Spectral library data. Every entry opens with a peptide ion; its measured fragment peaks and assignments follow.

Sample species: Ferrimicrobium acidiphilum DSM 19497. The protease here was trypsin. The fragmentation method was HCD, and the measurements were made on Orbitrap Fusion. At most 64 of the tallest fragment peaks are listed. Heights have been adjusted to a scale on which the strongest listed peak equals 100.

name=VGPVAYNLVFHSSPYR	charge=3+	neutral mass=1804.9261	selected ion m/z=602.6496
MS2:
picco 155.081: 6.60 = int GP
picco 169.134: 20.73 = int PV-CO
picco 173.398: 42.85
picco 188.691: 5.46
picco 197.129: 9.32 = int PV
picco 254.150: 12.39 = b3
picco 325.227: 6.49
picco 447.721: 8.72
picco 496.267: 7.64
picco 522.273: 7.12 = y4
picco 550.622: 58.25 = y14^3
picco 550.956: 64.45 = y14^3+i
picco 553.294: 7.61 = y9^2
picco 569.636: 10.24
picco 581.325: 15.53
picco 609.302: 19.49 = y5
picco 610.313: 20.62 = y10^2
picco 691.851: 31.98 = y11^2
picco 727.367: 100.00 = y12^2
picco 746.361: 24.67 = y6
picco 761.429: 7.78
picco 776.904: 38.82 = y13^2
picco 825.428: 19.65 = y14^2
picco 853.937: 27.47 = y15^2
picco 893.429: 28.61 = y7
picco 992.497: 19.12 = y8
picco 1105.587: 7.22 = y9
$$$$
How sure: 99%